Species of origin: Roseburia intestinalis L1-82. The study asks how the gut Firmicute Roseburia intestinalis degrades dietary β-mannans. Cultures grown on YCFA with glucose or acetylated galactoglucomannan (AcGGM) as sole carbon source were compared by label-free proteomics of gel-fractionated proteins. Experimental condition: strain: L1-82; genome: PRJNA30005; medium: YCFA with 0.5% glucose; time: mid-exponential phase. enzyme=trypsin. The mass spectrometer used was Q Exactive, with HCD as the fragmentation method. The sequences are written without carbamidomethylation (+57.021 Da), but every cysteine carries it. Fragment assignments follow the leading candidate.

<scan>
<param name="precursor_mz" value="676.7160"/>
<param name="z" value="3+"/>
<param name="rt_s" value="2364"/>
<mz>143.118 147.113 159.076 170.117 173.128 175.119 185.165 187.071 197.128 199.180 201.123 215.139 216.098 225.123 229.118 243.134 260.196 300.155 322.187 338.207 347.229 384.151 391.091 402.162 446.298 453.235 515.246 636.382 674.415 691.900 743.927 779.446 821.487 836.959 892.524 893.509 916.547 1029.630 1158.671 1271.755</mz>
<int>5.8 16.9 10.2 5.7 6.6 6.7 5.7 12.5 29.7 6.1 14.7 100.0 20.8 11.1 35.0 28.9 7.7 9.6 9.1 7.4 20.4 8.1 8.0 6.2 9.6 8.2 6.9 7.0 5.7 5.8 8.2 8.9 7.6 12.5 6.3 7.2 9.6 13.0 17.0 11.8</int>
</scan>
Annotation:
m/z 147.11: y1
m/z 159.08: internal-AS
m/z 173.13: internal-SI-CO
m/z 187.07: internal-DA
m/z 201.12: internal-SI
m/z 215.14: a2
m/z 216.10: internal-SQ
m/z 225.12: b2-H2O
m/z 229.12: internal-ID
m/z 243.13: b2
m/z 260.20: y2
m/z 300.16: internal-IDA
m/z 338.21: b3-H2O
m/z 347.23: y3
m/z 402.16: internal-DASQ
m/z 446.30: y4
m/z 453.24: b4-H2O
m/z 636.38: y11++
m/z 691.90: y12-NH3++
m/z 743.93: y13++
m/z 779.45: y14++
m/z 836.96: y15++
m/z 893.51: y16++
m/z 916.55: y8
m/z 1029.63: y9
m/z 1158.67: y10
m/z 1271.76: y11
Call: EIIDASQLELNEKVVSIK
Confidence in the match: near certain
Modifications: none; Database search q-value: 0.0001; Organism: Roseburia intestinalis; Stretches of unproven order: E1-I2, S6-Q7, N11-V14